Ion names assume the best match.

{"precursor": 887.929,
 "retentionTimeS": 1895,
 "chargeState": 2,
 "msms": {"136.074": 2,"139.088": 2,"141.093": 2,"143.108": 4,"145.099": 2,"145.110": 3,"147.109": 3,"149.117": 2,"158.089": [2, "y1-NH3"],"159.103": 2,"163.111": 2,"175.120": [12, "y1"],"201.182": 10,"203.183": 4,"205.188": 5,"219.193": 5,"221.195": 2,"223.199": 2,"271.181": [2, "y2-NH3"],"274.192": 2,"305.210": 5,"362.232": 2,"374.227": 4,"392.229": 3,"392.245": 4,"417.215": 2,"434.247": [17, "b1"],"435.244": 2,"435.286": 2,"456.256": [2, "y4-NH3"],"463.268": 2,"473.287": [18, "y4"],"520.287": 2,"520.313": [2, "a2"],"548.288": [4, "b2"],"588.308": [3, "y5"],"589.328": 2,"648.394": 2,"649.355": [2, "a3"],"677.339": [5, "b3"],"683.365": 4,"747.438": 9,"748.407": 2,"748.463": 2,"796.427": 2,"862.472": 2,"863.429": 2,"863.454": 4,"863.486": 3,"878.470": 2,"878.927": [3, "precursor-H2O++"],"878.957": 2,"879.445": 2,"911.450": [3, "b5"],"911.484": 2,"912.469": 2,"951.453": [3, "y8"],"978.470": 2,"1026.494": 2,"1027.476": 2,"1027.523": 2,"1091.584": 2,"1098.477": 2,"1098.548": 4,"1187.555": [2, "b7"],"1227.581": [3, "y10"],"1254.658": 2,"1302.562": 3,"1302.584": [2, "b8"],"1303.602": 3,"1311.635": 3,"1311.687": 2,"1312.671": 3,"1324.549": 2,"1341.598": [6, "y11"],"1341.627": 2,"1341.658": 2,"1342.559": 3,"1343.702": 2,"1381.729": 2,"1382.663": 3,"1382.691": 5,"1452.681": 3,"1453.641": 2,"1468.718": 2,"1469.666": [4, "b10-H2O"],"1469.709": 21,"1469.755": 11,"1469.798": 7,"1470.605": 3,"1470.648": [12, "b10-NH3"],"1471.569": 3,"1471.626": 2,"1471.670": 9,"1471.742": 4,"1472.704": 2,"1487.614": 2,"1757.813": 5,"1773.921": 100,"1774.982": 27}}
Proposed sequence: [iTRAQ8plex]-ENEFSFEDNAIR
Conf.: near certain, 99%
Could also be: none close
PTMs: an iTRAQ 8-plex tag on the N-terminus | Share of listed intensity explained: 22%

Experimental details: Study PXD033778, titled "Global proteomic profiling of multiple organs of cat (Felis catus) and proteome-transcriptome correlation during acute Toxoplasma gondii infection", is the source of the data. The sample material stems from Felis catus. The digest was prepared with trypsin. Instrument for these spectra: TripleTOF 5600.